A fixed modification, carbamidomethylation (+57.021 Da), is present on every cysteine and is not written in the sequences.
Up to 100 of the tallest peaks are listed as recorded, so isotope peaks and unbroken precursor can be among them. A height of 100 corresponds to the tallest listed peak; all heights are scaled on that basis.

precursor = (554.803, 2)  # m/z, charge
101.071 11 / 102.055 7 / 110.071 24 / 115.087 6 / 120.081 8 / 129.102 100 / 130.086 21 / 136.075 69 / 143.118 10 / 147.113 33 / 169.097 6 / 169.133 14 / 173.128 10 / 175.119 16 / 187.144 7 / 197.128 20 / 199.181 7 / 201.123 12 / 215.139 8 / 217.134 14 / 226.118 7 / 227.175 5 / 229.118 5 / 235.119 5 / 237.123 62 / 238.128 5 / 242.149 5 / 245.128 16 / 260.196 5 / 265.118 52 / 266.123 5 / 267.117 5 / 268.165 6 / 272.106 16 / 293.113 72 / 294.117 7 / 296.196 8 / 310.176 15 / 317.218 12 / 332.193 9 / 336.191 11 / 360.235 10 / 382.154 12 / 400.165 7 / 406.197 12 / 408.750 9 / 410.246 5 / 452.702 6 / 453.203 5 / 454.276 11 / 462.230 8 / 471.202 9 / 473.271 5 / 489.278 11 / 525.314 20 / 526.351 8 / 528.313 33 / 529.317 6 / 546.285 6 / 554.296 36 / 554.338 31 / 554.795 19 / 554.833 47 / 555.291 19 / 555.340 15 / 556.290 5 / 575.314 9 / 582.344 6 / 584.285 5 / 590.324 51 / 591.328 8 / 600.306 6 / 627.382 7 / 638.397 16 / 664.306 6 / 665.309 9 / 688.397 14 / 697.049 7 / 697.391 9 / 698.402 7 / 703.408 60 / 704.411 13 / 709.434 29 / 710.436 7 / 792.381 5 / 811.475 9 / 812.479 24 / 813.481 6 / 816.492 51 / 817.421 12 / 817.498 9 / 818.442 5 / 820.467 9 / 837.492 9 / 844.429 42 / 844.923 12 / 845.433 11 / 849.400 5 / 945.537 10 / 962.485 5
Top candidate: YEILTEGRK - secure
Modifications: none; Intensity explained: 40%; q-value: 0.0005; From protein: Titin (TTN, Q8WZ42); Protein positions: 13435-13443; Observed mass: 1107.591 Da
Matched peaks:
102.055,imm. E
129.102,y_1-H2O+
130.086,y_1-NH3+
136.075,imm. Y
147.113,y_1+
265.118,a_2+
266.123,a_2+ iso1
293.113,b_2+
294.117,b_2+ iso1
360.235,y_3+
406.197,b_3+
408.750,y_7++
473.271,y_8++
489.278,y_4+
546.285,prec-NH3++
590.324,y_5+
591.328,y_5+ iso1
703.408,y_6+
704.411,y_6+ iso1
816.492,y_7+
817.498,y_7+ iso1
945.537,y_8+
962.485,b_8+

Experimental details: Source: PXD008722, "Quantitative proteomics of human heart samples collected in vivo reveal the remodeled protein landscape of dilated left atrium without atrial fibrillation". The sample derives from Homo sapiens. Experimental condition: material: right atrium biopsy; clinical group: mitral valve regurgitation; fraction: 3. The digesting enzyme was trypsin. Fragmentation: HCD; instrument: Q Exactive.